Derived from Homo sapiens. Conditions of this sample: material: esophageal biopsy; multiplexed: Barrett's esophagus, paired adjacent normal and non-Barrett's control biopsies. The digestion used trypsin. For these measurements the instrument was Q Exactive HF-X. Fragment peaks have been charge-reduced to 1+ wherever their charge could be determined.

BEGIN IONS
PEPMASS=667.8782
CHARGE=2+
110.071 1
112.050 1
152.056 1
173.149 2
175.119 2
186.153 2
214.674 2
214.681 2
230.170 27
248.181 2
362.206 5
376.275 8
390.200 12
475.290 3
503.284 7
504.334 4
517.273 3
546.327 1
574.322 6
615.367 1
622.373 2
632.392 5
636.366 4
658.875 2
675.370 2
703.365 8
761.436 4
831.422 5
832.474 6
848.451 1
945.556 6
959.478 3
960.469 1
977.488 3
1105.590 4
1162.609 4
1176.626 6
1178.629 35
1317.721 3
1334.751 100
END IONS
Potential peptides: {"[TMT6plex]-C[Carbamidomethyl]LAEQQK[TMT6plex]": "99%"}
Modified residues: a TMT 6/10/11-plex tag on the N-terminus, carbamidomethylation on C1 and a TMT 6/10/11-plex tag on K7; Molecular formula: C51[13C]8H101N13[15N]2O17S; Error: -0.8 ppm; Matched intensity: 72%; Bonds covered: 6 of 6; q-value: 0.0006; Source protein: Serine/threonine-protein kinase Nek9 (NEK9, Q8TD19); Residues: 909-915; Protein's organism: Homo sapiens; Residues whose order the peaks leave open: none
Fragment ions: 230.170 (tag ion) | 362.206 (a1) | 376.275 (y1) | 390.200 (b1) | 475.290 (a2) | 503.284 (b2) | 504.334 (y2) | 546.327 (a3) | 574.322 (b3) | 615.367 (y3-NH3) | 632.392 (y3) | 658.875 (prec-H2O^2) | 675.370 (a4) | 703.365 (b4) | 761.436 (y4) | 831.422 (b5) | 832.474 (y5) | 945.556 (y6) | 959.478 (b6) | 1334.751 (prec)